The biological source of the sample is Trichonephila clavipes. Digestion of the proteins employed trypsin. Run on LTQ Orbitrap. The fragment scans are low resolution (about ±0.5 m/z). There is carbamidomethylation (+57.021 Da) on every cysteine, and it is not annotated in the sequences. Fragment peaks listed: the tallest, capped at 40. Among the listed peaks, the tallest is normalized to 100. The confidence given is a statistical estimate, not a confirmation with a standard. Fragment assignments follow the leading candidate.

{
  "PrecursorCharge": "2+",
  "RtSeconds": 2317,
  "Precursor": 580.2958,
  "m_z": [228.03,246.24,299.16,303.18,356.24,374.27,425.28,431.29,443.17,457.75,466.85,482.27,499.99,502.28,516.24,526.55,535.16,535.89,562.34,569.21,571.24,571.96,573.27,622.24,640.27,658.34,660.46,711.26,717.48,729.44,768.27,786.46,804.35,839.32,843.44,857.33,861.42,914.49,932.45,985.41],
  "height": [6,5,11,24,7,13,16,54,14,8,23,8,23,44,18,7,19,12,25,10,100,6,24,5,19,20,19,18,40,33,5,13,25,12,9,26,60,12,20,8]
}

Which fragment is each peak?
y2+ +AR	246.24
y3+ +G	303.18
y4+ +A	374.27
y5+ +G	431.29
y6+ +A	502.28
y7+ +A	573.27
y8+ +S	660.46
y9+ +G	717.48
y10+ +S	804.35
y11+ +G	861.42
y12+ +A	932.45
y12++	466.85
y13++ +V	516.24
b4+	299.16
b6+ +GS	443.17
b9+ +GSA	658.34
b10+ +A	729.44
b11+ +G	786.46
b12+ +A	857.33
b13+ +G	914.49
b14+ +A	985.41
y11-H2O+	843.44
b6-H2O+	425.28
b7-H2O+	482.27
b8-H2O+	569.21
b9-H2O+	640.27
b10-H2O+	711.26
b11-H2O+	768.27
b12-H2O+	839.32
precursor-H2O++	571.24

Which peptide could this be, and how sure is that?
GAVAGSGSAAGAGAR
ID confidence: near certain

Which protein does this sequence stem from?
Mijor ampullate spidroin 1A variant 2 (MiSp1A2, A0A8X6WFT4), residues 863 to 877.

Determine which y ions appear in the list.
y2, y3, y4, y5, y6, y7, y8, y9, y10, y11, y12 and y13.

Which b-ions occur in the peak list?
b4, b6, b9, b10, b11, b12, b13 and b14.

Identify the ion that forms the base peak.
The peak at m/z 571.24 belongs to precursor-H2O++, i.e. the whole peptide after loss of water.